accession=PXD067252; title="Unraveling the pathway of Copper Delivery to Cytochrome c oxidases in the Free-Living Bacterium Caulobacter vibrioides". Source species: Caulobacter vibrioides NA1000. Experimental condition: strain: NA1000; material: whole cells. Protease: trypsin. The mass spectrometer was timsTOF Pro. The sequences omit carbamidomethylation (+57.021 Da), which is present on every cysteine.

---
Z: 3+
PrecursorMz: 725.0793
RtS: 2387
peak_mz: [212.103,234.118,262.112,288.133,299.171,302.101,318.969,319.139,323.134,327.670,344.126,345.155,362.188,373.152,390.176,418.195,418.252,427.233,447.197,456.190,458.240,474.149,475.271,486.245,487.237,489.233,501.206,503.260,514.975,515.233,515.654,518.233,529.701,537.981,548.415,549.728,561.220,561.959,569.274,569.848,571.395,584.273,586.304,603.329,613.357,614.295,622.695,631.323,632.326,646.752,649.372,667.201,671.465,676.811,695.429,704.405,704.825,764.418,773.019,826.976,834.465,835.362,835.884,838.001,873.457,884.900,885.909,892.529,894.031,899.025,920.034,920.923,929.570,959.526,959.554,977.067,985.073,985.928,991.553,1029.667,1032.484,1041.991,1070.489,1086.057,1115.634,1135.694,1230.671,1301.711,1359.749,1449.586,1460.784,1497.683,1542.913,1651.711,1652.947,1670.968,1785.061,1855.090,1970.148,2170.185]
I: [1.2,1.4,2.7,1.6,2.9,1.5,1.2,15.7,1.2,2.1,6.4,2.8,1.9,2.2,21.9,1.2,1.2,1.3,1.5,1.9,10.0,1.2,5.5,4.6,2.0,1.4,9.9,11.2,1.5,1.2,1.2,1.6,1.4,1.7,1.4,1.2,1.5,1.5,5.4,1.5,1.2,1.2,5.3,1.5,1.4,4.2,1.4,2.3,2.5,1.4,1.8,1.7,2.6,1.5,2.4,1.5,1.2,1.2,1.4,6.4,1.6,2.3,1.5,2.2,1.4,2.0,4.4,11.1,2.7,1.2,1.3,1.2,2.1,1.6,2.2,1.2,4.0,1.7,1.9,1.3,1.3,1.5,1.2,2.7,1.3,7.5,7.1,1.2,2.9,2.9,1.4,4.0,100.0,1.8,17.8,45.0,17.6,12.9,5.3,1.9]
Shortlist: {"GFNAIQPGGPVPRPDVLIVAR": "90%"}
PTMs: none; Theoretical neutral mass: 2172.2168 Da; Error: -0.3 ppm; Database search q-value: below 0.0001; Source protein: Exodeoxyribonuclease 7 large subunit (xseA, B8GYM1); Position in protein: 194-214; Precursor neutral mass: 2172.216 Da
Peaks accounted for: 212.103: internal-PGG, 299.171: internal-NAI, 319.139: b3, 373.152: b4-NH3, 390.176: b4, 427.233: internal-NAIQ, 503.260: b5, 571.395: y5, 603.329: a6, 614.295: b6-NH3, 631.323: b6, 826.976: y16-H2O^2, 892.529: y17^2, 985.073: y19^2, 991.553: b20-NH3^2, 1135.694: y10, 1542.913: y15, 1652.947: y16-H2O, 1670.968: y16, 1855.090: y18